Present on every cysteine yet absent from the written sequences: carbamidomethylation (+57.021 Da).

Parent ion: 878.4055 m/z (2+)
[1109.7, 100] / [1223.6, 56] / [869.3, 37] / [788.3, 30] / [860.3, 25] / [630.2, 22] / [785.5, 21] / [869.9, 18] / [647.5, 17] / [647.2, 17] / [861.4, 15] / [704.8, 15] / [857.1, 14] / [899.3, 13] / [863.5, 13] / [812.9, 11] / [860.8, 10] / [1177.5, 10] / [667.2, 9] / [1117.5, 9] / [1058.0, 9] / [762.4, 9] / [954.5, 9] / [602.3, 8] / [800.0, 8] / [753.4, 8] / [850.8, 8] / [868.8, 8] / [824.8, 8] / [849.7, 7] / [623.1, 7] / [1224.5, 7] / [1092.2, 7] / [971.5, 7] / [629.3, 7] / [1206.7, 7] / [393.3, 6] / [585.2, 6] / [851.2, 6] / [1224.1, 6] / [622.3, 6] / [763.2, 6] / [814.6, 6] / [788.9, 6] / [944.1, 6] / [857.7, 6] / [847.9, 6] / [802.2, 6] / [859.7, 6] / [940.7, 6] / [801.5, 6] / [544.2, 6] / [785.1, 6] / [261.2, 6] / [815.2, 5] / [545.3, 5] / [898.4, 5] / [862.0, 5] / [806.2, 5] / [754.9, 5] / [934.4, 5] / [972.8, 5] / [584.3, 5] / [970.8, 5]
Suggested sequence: MTDGKNPNLYNDFAR
P(correct): 99%
Chemical formula: C75H114N22O25S
Theoretical neutral mass: 1754.8046 Da
Share of listed intensity explained: 46%
From protein: Acyl-[acyl-carrier-protein] desaturase (AB1Y20_017947, A0AB34JQP6)
Organism: Prymnesium parvum
Measured neutral mass: 1754.796 Da
Order not fixed by the main ion series: G4-K5, P7-N8, N11-D12, F13-R15
Identified fragments: 393.3 [y3], 622.3 [y5], 785.5 [y6], 898.4 [y7], 1109.7 [y9], 1223.6 [y10], 704.8 [y12^2], 762.4 [y13^2], 812.9 [y14^2], 647.5 [b6], 971.5 [b9], 1206.7 [y10-NH3], 629.3 [b6-H2O], 630.2 [b6-NH3], 954.5 [b9-NH3], 1117.5 [b10-NH3], 869.3 [precursor-H2O^2]

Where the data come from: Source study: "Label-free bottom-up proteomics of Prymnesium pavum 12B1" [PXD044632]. Derived from Prymnesium parvum. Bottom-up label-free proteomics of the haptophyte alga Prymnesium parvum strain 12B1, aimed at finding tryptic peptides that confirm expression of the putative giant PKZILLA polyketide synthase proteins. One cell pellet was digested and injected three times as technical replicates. Sample details: strain: 12B1; material: lyophilized cell pellet; extract: tryptic peptides (urea/SDS lysate). Proteins were digested with trypsin. Setup: Orbitrap Fusion, CID. Expect fragment mass errors of up to 0.5 m/z.